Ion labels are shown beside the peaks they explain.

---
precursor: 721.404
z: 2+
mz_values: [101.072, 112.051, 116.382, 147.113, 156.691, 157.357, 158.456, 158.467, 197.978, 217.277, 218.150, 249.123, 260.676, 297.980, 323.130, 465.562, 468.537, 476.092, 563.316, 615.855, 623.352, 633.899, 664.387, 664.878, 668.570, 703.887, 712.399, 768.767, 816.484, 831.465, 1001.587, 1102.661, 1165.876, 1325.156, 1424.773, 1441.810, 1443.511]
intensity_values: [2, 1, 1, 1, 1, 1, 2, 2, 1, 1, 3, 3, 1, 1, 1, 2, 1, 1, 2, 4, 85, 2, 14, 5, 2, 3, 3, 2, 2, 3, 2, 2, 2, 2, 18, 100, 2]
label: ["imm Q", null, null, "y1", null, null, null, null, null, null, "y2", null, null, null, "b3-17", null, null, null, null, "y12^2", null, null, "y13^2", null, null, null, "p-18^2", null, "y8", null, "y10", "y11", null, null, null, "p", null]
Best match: NPQTGKEITIAAAK
Posterior probability: 0.90
Could also be: none
Mods: none
Molecular formula: C62H108N18O21
Theoretical neutral mass: 1440.7936 Da
Share of listed intensity explained: 48%
Bond coverage: 7 of 13
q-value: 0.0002
Organism: Escherichia coli

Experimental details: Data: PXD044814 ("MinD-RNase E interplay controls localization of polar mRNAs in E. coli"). Material from Escherichia coli was analysed. Experimental condition: strain: chi1488 (minicell-producing); material: minicells (cell poles); extract: anti-GFP pull-down of MS2-GFP-bound RNA, on-bead tryptic digest. For digestion, trypsin was used. The data come from Q Exactive Plus. Note that fragments of known charge are reported as if singly charged.